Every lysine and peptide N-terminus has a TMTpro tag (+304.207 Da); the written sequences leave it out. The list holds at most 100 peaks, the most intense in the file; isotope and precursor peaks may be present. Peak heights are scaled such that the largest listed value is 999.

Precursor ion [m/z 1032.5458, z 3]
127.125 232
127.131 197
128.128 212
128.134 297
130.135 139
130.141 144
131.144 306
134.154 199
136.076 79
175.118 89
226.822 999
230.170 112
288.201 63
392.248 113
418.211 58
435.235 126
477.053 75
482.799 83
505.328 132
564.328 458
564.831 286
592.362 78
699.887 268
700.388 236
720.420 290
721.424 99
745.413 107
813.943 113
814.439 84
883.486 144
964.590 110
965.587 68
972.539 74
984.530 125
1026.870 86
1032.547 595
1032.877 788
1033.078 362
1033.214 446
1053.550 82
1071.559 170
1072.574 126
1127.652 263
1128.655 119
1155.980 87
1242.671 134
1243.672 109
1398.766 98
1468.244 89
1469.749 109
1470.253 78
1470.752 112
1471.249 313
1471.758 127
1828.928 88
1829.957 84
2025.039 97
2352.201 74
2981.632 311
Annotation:
- y1, 175.118
- y3, 435.235
- y5, 964.590
- y5(2+), 482.799
- y6, 1127.652
- y6(2+), 564.328
- y7, 1242.671
- y9, 1398.766
- y9(2+), 699.887
- y11(2+), 813.943
- y13, 1828.928
- y15, 2025.039
- b1, 392.248
- b2, 505.328
- b3, 592.362
- b4, 720.420
- b5, 883.486
- b6, 984.530
- b7, 1071.559
- b11, 1469.749
- y3-17, 418.211
- b7-18, 1053.550
- prec-17(3+), 1026.870
- prec(3+), 1032.547
- imm Y, 136.076
- reporter, 127.125
- reporter, 127.131
- reporter, 128.128
- reporter, 128.134
- reporter, 130.135
- reporter, 130.141
- reporter, 131.144
- reporter, 134.154
- y6(2+) isotope, 564.831
- y9(2+) isotope, 700.388
- b4 isotope, 721.424
- y11(2+) isotope, 814.439
- y5 isotope, 965.587
- prec(3+) isotope, 1032.877
- prec(3+) 2nd isotope, 1033.214
- y6 isotope, 1128.655
- y7 isotope, 1243.672
- b11 isotope, 1470.752
- b11 2nd isotope, 1471.758
Peptide candidates:
1. SLSQYTSPVSDLDGVDYPKPYR - very strong, 99%
Chemical formula: C127[13C]14H217N29[15N]4O44
Calculated mass: 3094.6108 Da
Matched intensity: 73%
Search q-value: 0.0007
Observed mass: 3094.616 Da

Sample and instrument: Digestion was done with trypsin. Instrument of acquisition: Orbitrap Fusion Lumos.